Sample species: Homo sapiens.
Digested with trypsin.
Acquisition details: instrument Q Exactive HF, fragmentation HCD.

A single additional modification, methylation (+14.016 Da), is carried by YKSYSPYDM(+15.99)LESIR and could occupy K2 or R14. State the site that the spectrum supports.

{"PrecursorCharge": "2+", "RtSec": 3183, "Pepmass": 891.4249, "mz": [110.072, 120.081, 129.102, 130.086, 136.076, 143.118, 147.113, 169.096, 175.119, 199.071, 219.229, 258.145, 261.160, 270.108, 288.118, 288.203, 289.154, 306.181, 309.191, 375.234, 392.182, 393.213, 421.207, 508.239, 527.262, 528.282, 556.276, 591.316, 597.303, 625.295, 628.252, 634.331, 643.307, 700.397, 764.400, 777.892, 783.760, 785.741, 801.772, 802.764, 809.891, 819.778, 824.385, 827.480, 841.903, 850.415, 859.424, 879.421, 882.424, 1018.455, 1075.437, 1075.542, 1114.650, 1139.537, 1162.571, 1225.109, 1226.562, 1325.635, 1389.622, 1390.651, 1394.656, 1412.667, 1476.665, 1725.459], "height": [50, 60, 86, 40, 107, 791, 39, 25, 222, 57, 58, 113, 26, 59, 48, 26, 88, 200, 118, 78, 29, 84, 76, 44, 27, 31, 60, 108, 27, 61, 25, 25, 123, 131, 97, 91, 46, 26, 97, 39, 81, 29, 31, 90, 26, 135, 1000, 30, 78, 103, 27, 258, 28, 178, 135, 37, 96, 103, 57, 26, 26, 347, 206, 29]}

It is on K2, making the peptide YK(+14.02)SYSPYDM(+15.99)LESIR. There is a fit between y1 at 175.119, b2 at 306.181 and y12 at 1476.665 and K2, and none between y1 at 175.119, b2 at 306.181 and y12 at 1476.665 and R14.

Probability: 90%
What each peak is: 175.119 (y1), 288.203 (y2), 375.234 (y3), 764.400 (y6), 879.421 (y7), 1139.537 (y9), 1226.562 (y10), 1389.622 (y11), 1476.665 (y12), 809.891 (y13²⁺), 306.181 (b2), 393.213 (b3), 556.276 (b4), 643.307 (b5), 1018.455 (b8), 700.397 (y6-CH4SO), 1075.542 (y9-CH4SO), 1162.571 (y10-CH4SO), 1325.635 (y11-CH4SO), 1412.667 (y12-CH4SO), 777.892 (y13-CH4SO²⁺), 289.154 (b2-NH3), 625.295 (b5-H2O), 528.282 (a4), 859.424 (precursor-CH4SO²⁺), 882.424 (precursor-H2O²⁺), 136.076 (immonium Y)